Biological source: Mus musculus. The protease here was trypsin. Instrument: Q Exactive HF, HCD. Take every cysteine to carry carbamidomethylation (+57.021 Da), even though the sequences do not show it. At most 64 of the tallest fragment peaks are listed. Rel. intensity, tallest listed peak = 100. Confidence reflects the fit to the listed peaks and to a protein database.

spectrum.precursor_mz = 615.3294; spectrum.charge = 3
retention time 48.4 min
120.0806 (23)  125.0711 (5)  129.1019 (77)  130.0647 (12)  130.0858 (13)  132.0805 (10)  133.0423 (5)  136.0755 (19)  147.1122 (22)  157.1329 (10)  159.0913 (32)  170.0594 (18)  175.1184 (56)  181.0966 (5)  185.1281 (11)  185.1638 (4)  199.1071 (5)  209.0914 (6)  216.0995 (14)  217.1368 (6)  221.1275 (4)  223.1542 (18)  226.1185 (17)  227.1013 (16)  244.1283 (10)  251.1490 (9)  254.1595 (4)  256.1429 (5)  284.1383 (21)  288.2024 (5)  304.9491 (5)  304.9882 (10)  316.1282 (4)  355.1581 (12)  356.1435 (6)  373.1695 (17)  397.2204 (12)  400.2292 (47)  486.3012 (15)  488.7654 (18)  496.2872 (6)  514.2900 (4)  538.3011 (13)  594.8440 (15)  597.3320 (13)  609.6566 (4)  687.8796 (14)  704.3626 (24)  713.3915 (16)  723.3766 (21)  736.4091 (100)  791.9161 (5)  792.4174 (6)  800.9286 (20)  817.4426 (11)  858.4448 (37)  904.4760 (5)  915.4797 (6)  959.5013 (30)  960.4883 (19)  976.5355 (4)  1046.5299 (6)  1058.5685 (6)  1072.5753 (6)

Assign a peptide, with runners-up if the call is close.
KDEPWLVPRPPEPQR (confidence 99%)

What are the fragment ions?
736.4091 → y12++
175.1184 → y1
400.2292 → y3
858.4448 → y14++
159.0913 → immonium W
959.5013 → y8-NH3
723.3766 → y6
284.1383 → int PW
800.9286 → y13++
488.7654 → y8++
226.1185 → b2-H2O
373.1695 → b3
227.1013 → b2-NH3
594.8440 → y10++
687.8796 → y11++
538.3011 → y9++
355.1581 → b3-H2O
397.2204 → int PWL
244.1283 → b2
792.4174 → y13-NH3++
1058.5685 → y9-NH3
356.1435 → b3-NH3
496.2872 → int PWLV
256.1429 → int PW-CO
976.5355 → y8
609.6566 → p-NH3+++
254.1595 → int PR

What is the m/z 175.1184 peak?
m/z 175.1184 is labelled y1, which refers to the last residue (R), charge 1+.

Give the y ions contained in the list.
y1, y3, y6, y8, y9, y10, y11, y12, y13 and y14.

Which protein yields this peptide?
Evolutionarily conserved signaling intermediate in Toll pathway, mitochondrial (Ecsit, Q9QZH6), residues 49 to 63.